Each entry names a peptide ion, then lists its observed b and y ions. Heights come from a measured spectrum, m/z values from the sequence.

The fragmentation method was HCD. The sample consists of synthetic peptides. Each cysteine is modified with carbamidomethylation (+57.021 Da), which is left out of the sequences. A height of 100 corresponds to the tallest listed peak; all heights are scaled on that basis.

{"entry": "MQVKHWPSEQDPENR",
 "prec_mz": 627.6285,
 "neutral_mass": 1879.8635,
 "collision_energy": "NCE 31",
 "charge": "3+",
 "mz_array": [175.119, 258.132, 260.106, 289.162, 359.175, 405.708, 418.204, 454.234, 497.750, 515.257, 536.239, 562.271, 624.329, 626.301, 629.278, 630.284, 683.814, 697.808, 758.343, 761.855, 810.408, 811.390, 875.419, 887.385, 974.417, 1071.470, 1257.549, 1394.608],
 "intensity_array": [4.00, 9.00, 27.00, 14.00, 6.00, 3.00, 3.00, 3.00, 1.00, 100.00, 27.00, 6.00, 5.00, 3.00, 8.00, 16.00, 20.00, 11.00, 17.00, 8.00, 23.00, 23.00, 8.00, 12.00, 22.00, 37.99, 6.00, 2.00],
 "ion": ["y1", "y4^2", "b2", "y2", "b3", "b6^2", "y3", "b7^2", "b8^2", "y4", "y9^2", "b9^2", "b5", "b10^2", "y10^2", "y5", "b11^2", "y11^2", "y6", "y12^2", "b6", "y13^2", "y14^2", "y7", "y8", "y9", "y10", "y11"]}

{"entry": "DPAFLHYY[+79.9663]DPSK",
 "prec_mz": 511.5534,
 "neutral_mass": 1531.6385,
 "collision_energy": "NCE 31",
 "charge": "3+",
 "mz_array": [147.113, 213.087, 234.145, 284.124, 331.198, 426.662, 495.192, 544.218, 551.734, 625.268, 660.787, 689.254, 852.318, 989.376, 1087.428],
 "intensity_array": [27.00, 30.00, 12.00, 13.00, 100.00, 3.00, 45.00, 30.00, 27.00, 28.00, 58.98, 15.00, 37.99, 18.01, 6.00],
 "ion": ["y1", "b2", "y2", "b3", "y3", "y6^2", "y7^2", "b8^2", "y8^2", "y9^2", "y10^2", "y5", "y6", "y7", "b8"]}

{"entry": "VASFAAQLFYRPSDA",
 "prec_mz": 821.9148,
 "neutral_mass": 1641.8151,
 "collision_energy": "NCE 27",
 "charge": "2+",
 "mz_array": [171.113, 205.082, 258.145, 292.114, 389.167, 405.213, 476.250, 545.268, 547.287, 627.835, 675.346, 676.362, 693.346, 708.331, 788.430, 855.400, 935.499, 968.484, 1096.542, 1098.562, 1167.579, 1238.616, 1254.663, 1385.685, 1472.717, 1543.754],
 "intensity_array": [21.00, 3.00, 17.00, 2.00, 56.98, 9.00, 16.00, 54.98, 11.00, 3.00, 13.00, 2.00, 3.00, 56.98, 13.00, 100.00, 4.00, 62.01, 58.98, 3.00, 68.02, 39.99, 40.99, 8.00, 10.00, 2.00],
 "ion": ["b2", "y2", "b3", "y3", "y4", "b4", "b5", "y5", "b6", "b11^2", "b7", "b12^2", "y12^2", "y6", "b8", "y7", "b9", "y8", "y9", "b10", "y10", "y11", "b11", "y12", "y13", "y14"]}

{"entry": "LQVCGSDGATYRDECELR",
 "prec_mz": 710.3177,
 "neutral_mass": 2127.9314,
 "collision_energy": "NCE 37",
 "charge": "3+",
 "mz_array": [175.119, 242.150, 288.203, 341.218, 417.246, 570.759, 577.276, 621.283, 656.801, 685.312, 706.319, 742.825, 786.341, 814.852, 821.346, 894.867, 944.402, 1008.431],
 "intensity_array": [21.00, 66.99, 36.01, 6.00, 2.00, 3.00, 10.00, 4.00, 3.00, 100.00, 18.99, 8.00, 11.00, 45.00, 9.00, 73.00, 91.02, 3.00],
 "ion": ["y1", "b2", "y2", "b3", "y3", "y8^2", "y4", "y9^2", "y10^2", "y11^2", "y5", "y12^2", "y13^2", "y14^2", "y6", "y15^2", "y16^2", "y17^2"]}

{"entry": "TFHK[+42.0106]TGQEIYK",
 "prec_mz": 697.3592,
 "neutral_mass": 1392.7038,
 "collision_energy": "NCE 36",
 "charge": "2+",
 "mz_array": [147.113, 310.176, 386.182, 423.260, 552.303, 556.288, 573.301, 657.336, 737.383, 838.430, 842.416, 971.458, 1008.536, 1145.595],
 "intensity_array": [89.01, 100.00, 68.02, 25.00, 10.00, 35.01, 38.99, 25.00, 30.00, 62.99, 23.00, 50.00, 66.99, 13.00],
 "ion": ["y1", "y2", "b3", "y3", "y4", "b4", "y9^2", "b5", "y6", "y7", "b7", "b8", "y8", "y9"]}

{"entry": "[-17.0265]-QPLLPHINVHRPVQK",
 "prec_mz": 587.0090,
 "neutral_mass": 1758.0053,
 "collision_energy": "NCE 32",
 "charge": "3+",
 "mz_array": [147.113, 209.092, 275.171, 322.176, 382.730, 432.264, 435.260, 471.293, 489.286, 545.828, 614.357, 627.394, 644.867, 662.883, 669.372, 719.425, 742.928, 775.968, 806.957, 863.521, 896.499, 977.564, 995.567, 1090.648, 1227.707],
 "intensity_array": [10.00, 11.00, 2.00, 5.00, 2.00, 1.00, 3.00, 8.00, 3.00, 8.00, 25.00, 7.00, 2.00, 100.00, 2.00, 5.00, 4.00, 3.00, 4.00, 4.00, 1.00, 11.00, 1.00, 9.00, 1.00],
 "ion": ["y1", "b2", "y2", "b3", "y6^2", "y7^2", "b4", "y4", "y8^2", "y9^2", "y10^2", "y5", "b11^2", "y11^2", "b6", "y12^2", "b13^2", "y13^2", "b14^2", "y7", "b8", "y8", "b9", "y9", "y10"]}

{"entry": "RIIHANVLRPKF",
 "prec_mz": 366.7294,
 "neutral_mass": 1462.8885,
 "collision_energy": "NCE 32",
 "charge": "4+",
 "mz_array": [166.086, 260.671, 270.192, 294.181, 296.190, 353.211, 358.561, 361.214, 383.277, 390.912, 391.234, 402.746, 433.610, 437.269, 459.288, 472.787, 520.335, 541.317, 547.335, 591.373, 660.419, 705.415, 759.488, 873.531, 944.568],
 "intensity_array": [28.00, 64.01, 38.99, 4.00, 16.00, 52.00, 14.00, 3.00, 100.00, 5.00, 10.00, 10.00, 3.00, 2.00, 2.00, 2.00, 21.00, 4.00, 9.00, 3.00, 18.01, 3.00, 7.00, 5.00, 4.00],
 "ion": ["y1", "b4^2", "b2", "y2", "b5^2", "b6^2", "b9^3", "y9^3", "b3", "b10^3", "y3", "b7^2", "b11^3", "y7^2", "b8^2", "y8^2", "b4", "y9^2", "y4", "b5", "y5", "b6", "y6", "y7", "y8"]}

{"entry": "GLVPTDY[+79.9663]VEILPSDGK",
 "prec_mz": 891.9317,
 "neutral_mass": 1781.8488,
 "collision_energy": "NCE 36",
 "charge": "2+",
 "mz_array": [147.113, 171.113, 204.134, 270.181, 319.161, 406.193, 503.246, 616.330, 729.414, 757.345, 858.457, 957.525, 1200.555, 1315.582, 1416.629, 1513.682],
 "intensity_array": [5.00, 21.00, 18.01, 2.00, 11.00, 10.00, 100.00, 33.01, 8.00, 6.00, 9.00, 6.00, 2.00, 4.00, 2.00, 1.00],
 "ion": ["y1", "b2", "y2", "b3", "y3", "y4", "y5", "y6", "y7", "y13^2", "y8", "y9", "y10", "y11", "y12", "y13"]}

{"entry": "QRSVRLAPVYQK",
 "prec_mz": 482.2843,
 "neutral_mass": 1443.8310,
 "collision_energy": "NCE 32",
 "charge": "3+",
 "mz_array": [147.113, 275.171, 285.167, 314.188, 317.682, 370.730, 406.248, 438.235, 454.775, 471.267, 504.309, 580.843, 585.841, 627.369, 634.356, 649.870, 705.393, 811.490, 818.477, 1007.611, 1170.674],
 "intensity_array": [23.00, 4.00, 1.00, 6.00, 3.00, 2.00, 22.00, 5.00, 7.00, 2.00, 100.00, 2.00, 93.02, 5.00, 6.00, 43.99, 2.00, 1.00, 1.00, 2.00, 1.00],
 "ion": ["y1", "y2", "b2", "b5^2", "y5^2", "b6^2", "b7^2", "y3", "b8^2", "b4", "b9^2", "y10^2", "b10^2", "b5", "y5", "b11^2", "y6", "b7", "y7", "b9", "b10"]}

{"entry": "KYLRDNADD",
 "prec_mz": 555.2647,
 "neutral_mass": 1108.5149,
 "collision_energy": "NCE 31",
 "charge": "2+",
 "mz_array": [134.045, 249.072, 292.166, 395.714, 431.233, 434.152, 488.746, 676.378, 705.280, 790.421, 818.364, 861.458, 976.485, 981.427],
 "intensity_array": [12.00, 22.00, 10.00, 7.00, 13.00, 5.00, 81.01, 14.00, 14.00, 6.00, 60.99, 11.00, 8.00, 100.00],
 "ion": ["y1", "y2", "b2", "b6^2", "b7^2", "y4", "b8^2", "b5", "y6", "b6", "y7", "b7", "b8", "y8"]}

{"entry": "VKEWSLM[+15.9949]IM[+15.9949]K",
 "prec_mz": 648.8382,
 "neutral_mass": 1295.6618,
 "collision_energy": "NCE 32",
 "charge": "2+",
 "mz_array": [147.113, 228.171, 294.148, 357.213, 407.232, 445.726, 543.293, 554.268, 599.304, 630.325, 667.352, 743.409, 754.384, 890.444, 940.463, 1003.528, 1069.506, 1197.601],
 "intensity_array": [36.25, 100.00, 43.75, 68.75, 27.49, 5.00, 11.25, 22.50, 77.49, 11.25, 18.75, 6.25, 53.76, 10.00, 63.77, 6.25, 93.75, 3.75],
 "ion": ["y1", "b2", "y2", "b3", "y3", "b7^2", "b4", "y4", "y9^2", "b5", "y5", "b6", "y6", "b7", "y7", "b8", "y8", "y9"]}

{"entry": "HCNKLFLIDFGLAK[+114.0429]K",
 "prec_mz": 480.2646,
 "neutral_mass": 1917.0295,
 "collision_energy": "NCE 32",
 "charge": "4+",
 "mz_array": [147.113, 230.648, 287.190, 298.097, 315.700, 327.163, 389.251, 400.697, 412.140, 449.229, 457.239, 460.288, 513.781, 540.235, 571.295, 573.372, 630.393, 644.829, 653.319, 673.340, 777.462, 800.387, 892.489, 913.471, 1026.555],
 "intensity_array": [10.00, 1.00, 7.00, 13.00, 2.00, 8.00, 37.01, 14.00, 4.00, 3.00, 43.99, 98.00, 14.00, 12.00, 100.00, 50.98, 36.01, 3.00, 12.00, 9.00, 6.00, 11.00, 9.00, 8.00, 2.00],
 "ion": ["y1", "y3^2", "y4^2", "b2", "y5^2", "b5^2", "y2", "b6^2", "b3", "b11^3", "b7^2", "y3", "b8^2", "b4", "b9^2", "y4", "y5", "b10^2", "b5", "b11^2", "y6", "b6", "y7", "b7", "b8"]}